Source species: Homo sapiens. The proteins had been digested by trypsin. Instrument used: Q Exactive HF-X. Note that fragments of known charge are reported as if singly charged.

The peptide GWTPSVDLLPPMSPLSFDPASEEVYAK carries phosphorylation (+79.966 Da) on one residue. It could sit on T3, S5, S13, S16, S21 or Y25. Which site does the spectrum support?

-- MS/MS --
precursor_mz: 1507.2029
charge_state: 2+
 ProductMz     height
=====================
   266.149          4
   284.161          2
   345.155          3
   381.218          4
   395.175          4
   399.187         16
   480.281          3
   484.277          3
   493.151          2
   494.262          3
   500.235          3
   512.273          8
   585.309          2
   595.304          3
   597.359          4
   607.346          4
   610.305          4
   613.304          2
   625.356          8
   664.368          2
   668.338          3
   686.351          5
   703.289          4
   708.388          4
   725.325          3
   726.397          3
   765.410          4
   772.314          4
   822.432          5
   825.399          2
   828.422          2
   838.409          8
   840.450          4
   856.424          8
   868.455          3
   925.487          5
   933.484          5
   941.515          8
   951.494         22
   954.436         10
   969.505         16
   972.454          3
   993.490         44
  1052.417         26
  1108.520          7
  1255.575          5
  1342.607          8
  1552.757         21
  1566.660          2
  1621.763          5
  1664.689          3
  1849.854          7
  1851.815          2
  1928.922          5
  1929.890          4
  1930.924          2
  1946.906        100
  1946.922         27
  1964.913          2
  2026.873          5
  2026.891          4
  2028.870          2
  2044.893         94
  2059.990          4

y12+ at 1342.607 and y14+ at 1552.757 can be explained by S13 but not by S16. S13 fits b8+ at 856.424, b9+ at 969.505 and y18+ at 2044.893; the alternative, S5, fails to. Checked against y9+ at 993.490, y12+ at 1342.607 and y14+ at 1552.757: S13 fits, no fit for S21. Assigned site S13: GWTPSVDLLPPMS[Phospho]PLSFDPASEEVYAK.

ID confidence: very strong
Fragment matches: 381.218 = y3+ +YAK, 480.281 = y4+ +V, 825.399 = y7+ +SEE, 993.490 = y9+ +PA, 1108.520 = y10+ +D, 1255.575 = y11+ +F, 1342.607 = y12+ +S, 1552.757 = y14+ +PL, 2044.893 = y18+, 345.155 = b3+ +GWT, 856.424 = b8+, 969.505 = b9+ +L, 1621.763 = y15-H3PO4+, 1849.854 = y17-H3PO4+, 1946.922 = y18-H3PO4+, 2026.891 = y18-H2O+, 2059.990 = y19-H3PO4+, 610.305 = b6-H2O+, 725.325 = b7-H2O+, 838.409 = b8-H2O+, 951.494 = b9-H2O+, 828.422 = a8+, 941.515 = a9+, 266.149 = int. PSV-H2O, 284.161 = int. PSV, 399.187 = int. PSVD, 493.151 = int. PPMS[Phospho], 512.273 = int. PSVDL, 625.356 = int. PSVDLL, 703.289 = int. PPMS[Phospho]PL